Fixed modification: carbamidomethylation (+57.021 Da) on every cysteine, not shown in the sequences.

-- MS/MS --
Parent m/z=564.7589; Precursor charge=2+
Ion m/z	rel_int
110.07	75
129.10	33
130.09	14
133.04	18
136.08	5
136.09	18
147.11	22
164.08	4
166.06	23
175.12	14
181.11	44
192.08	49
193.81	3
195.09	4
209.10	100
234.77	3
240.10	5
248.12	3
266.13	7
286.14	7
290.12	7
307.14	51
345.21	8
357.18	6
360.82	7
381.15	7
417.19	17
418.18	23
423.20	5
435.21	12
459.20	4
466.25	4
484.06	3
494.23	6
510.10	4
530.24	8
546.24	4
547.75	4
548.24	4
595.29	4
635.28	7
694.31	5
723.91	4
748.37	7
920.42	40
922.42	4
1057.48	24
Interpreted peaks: 147.11 [y1 +K] | 307.14 [y2 +C] | 435.21 [y3 +Q] | 635.28 [y5 +AE] | 748.37 [y6 +I] | 920.42 [y8 +GD] | 1057.48 [y9 +H] | 209.10 [b2 +AH] | 266.13 [b3 +G] | 381.15 [b4 +D] | 494.23 [b5 +I] | 694.31 [b7 +AE] | 129.10 [y1-H2O] | 130.09 [y1-NH3] | 290.12 [y2-NH3] | 417.19 [y3-H2O] | 418.18 [y3-NH3] | 546.24 [y4-H2O] | 423.20 [y7-H2O++] | 248.12 [b3-H2O] | 181.11 [a2] | 466.25 [a5] | 195.09 [int(HG)] | 286.14 [int(GDI)] | 357.18 [int(GDIA)] | 110.07 [immonium H] | 133.04 [immonium C(cam)]
Candidate sequences: {"AHGDIAEQCK": "very high, 99%"}
Modifications: only the fixed ones | Formula: C45H73N15O17S | Calculated mass: 1127.5030 Da | Mass error: +0.3 ppm | Bonds covered: 8 of 9 | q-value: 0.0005

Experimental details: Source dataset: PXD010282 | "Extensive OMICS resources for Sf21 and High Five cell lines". Species in the dataset: Spodoptera frugiperda and Trichoplusia ni. Recorded for this sample: strain: Sf21; material: cells; extract: tryptic peptides, high pH reversed-phase prefractionated; method: MaxQuant Andromeda peak list, HCD FTMS. The proteins were cleaved with trypsin. Where isotope peaks gave a fragment's charge, it was converted to its singly charged m/z.